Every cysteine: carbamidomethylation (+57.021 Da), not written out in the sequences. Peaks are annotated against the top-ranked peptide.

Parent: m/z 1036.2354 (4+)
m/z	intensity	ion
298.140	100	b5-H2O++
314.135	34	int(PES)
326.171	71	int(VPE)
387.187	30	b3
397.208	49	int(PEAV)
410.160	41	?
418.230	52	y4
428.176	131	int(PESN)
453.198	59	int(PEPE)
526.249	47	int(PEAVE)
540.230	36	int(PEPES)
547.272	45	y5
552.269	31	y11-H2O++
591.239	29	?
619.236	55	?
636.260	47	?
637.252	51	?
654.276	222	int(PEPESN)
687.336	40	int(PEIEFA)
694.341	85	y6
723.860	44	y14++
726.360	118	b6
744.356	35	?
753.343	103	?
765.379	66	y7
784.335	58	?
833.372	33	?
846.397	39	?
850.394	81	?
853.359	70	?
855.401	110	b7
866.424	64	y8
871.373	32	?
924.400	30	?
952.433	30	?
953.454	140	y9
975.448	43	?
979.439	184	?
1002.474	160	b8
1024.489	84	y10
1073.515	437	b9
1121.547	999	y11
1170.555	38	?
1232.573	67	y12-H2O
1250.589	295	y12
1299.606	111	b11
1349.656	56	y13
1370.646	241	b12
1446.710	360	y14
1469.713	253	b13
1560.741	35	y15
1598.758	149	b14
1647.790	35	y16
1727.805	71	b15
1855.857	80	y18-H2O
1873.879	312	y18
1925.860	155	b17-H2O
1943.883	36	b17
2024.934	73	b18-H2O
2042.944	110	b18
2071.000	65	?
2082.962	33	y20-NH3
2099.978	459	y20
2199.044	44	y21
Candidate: KEEPEIEFAPEAVEEESVPEPESNPVEPASTAFEAAEK
Est. probability: 0.99
Elemental formula: C181H273N41O70 | Monoisotopic mass: 4140.9063 Da | Share of listed intensity explained: 85% | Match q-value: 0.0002

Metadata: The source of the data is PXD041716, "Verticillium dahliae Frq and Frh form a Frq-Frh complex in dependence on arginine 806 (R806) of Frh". The sample was prepared from Verticillium dahliae JR2. Digestion: trypsin. Mass spectrometer: Q Exactive HF. Fragment peaks have been charge-reduced to 1+ wherever their charge could be determined.